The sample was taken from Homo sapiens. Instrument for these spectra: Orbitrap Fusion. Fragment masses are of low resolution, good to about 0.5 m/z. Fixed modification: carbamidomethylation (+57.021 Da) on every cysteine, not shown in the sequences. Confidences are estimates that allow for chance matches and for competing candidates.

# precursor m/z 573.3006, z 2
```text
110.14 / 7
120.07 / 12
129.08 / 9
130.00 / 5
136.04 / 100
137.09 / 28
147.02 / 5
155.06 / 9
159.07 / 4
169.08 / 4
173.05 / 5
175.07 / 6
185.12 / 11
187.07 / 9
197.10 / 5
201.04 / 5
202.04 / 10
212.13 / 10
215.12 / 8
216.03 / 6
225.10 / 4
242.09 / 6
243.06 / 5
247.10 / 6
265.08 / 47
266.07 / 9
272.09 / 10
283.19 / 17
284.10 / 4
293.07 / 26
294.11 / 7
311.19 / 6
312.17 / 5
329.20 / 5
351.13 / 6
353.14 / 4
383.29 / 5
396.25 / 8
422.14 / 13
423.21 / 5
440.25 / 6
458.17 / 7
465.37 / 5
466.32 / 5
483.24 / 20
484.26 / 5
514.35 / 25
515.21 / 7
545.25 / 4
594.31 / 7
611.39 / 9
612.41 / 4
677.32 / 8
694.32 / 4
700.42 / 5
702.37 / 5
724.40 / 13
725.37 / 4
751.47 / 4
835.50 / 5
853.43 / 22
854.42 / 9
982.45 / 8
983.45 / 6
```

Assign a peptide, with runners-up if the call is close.
YEELQSLAGK[Label:13C(6)15N(2)], 0.99

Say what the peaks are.
ion	m/z
a2	265.08
b2	293.07
y8	853.43
y5	483.24
y3	283.19
b3	422.14
y7	724.40
y2	212.13
y6	611.39
y1	155.06
y8 isotope	854.42
y4	396.25
y9	982.45
y6-17	594.31
y5^2	242.09
y9 isotope	983.45
y5 isotope	484.26
b3 isotope	423.21
y7 isotope	725.37
y6 isotope	612.41